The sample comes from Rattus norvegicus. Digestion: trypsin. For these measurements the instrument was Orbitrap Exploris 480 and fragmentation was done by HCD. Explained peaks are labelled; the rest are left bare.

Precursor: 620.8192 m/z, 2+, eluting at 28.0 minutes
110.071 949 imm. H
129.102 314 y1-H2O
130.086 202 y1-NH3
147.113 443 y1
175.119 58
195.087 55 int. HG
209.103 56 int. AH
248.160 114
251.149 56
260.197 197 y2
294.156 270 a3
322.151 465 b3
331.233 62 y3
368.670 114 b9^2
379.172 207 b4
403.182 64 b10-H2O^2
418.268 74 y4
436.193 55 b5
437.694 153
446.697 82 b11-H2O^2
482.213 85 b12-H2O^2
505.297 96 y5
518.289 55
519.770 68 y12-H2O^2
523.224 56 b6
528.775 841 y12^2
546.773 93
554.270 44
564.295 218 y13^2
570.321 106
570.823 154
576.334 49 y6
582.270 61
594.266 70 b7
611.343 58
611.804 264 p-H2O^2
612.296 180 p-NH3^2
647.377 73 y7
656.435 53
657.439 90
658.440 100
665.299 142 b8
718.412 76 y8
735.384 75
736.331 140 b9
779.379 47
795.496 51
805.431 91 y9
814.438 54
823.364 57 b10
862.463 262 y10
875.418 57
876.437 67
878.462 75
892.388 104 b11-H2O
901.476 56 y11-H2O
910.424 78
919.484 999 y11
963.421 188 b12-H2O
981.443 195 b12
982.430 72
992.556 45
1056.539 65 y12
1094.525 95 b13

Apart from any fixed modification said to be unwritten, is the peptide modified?
Yes, report acetylation on the N-terminus.

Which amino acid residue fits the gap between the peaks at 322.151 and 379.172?
The interval measures 57.021 and matches glycine (G), residue mass 57.021.

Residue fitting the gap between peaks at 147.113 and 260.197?
The match is leucine or isoleucine (L/I): gap 113.084, residue mass 113.084.

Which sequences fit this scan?
#1 [Acetyl]-AAHGGSAAASSALK - 99%

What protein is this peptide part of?
UBX domain-containing protein 7 (Ubxn7, A6IRS3), residues 2 to 15.

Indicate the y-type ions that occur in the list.
y1, y2, y3, y4, y5, y6, y7, y8, y9, y10, y11, y12 and y13.

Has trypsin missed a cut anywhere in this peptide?
Zero.